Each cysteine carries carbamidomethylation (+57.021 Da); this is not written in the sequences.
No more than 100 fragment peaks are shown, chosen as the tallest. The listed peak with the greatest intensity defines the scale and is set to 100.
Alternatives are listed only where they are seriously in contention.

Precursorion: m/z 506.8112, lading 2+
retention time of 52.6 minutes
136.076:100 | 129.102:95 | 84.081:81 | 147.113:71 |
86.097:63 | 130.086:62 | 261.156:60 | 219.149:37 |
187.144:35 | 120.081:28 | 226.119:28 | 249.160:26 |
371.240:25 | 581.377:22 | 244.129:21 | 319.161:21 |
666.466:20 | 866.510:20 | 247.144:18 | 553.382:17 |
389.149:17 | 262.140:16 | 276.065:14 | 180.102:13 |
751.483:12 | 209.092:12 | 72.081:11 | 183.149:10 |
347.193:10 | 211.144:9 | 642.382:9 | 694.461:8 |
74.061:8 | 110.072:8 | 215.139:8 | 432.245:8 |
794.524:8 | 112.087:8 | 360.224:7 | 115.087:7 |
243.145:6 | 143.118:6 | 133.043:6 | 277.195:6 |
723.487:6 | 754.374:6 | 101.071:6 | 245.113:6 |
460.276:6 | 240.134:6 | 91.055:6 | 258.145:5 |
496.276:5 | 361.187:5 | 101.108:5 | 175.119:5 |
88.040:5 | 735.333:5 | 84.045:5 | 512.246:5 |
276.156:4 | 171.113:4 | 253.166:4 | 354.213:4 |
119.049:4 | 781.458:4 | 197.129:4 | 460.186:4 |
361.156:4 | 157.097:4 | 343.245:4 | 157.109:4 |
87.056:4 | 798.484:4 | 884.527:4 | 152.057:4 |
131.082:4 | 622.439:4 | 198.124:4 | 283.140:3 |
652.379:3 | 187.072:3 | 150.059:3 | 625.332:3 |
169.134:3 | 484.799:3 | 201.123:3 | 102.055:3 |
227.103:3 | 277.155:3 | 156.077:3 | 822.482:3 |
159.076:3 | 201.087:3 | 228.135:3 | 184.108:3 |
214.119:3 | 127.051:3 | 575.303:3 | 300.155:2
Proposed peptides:
1. TLRPLLGDK: 99%
Modifications: none
Calculated monoisotopic mass: 1011.6077 Da
Mass error: +0.2 ppm
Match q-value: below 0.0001
Observed mass: 1011.608 Da
Interpreted peaks:
147.113	y1+
262.140	y2+
319.161	y3+
432.245	y4+
642.382	y6+
798.484	y7+
215.139	b2+
371.240	b3+
581.377	b5+
694.461	b6+
751.483	b7+
866.510	b8+
129.102	y1-H2O+
130.086	y1-NH3+
244.129	y2-H2O+
245.113	y2-NH3+
781.458	y7-NH3+
197.129	b2-H2O+
354.213	b3-NH3+
74.061	a1+
187.144	a2+
343.245	a3+
553.382	a5+
666.466	a6+
723.487	a7+
496.276	internal-PLLGD
84.081	imm. K-NH3
86.097	imm. L/I
88.040	imm. D
101.108	imm. K
112.087	imm. R-NH3

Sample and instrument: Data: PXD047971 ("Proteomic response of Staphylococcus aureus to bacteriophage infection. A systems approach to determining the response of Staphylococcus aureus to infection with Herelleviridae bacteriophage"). Sample from Staphylococcus aureus. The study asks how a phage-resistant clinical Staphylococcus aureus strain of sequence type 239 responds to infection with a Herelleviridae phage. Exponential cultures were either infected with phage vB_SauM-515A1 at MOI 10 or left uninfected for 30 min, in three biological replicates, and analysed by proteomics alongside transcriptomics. The sample: strain: SA191REV (sequence type 239); material: cells; medium: LB. Peptides were generated by digestion with trypsin. Instrument for these spectra: Q Exactive HF.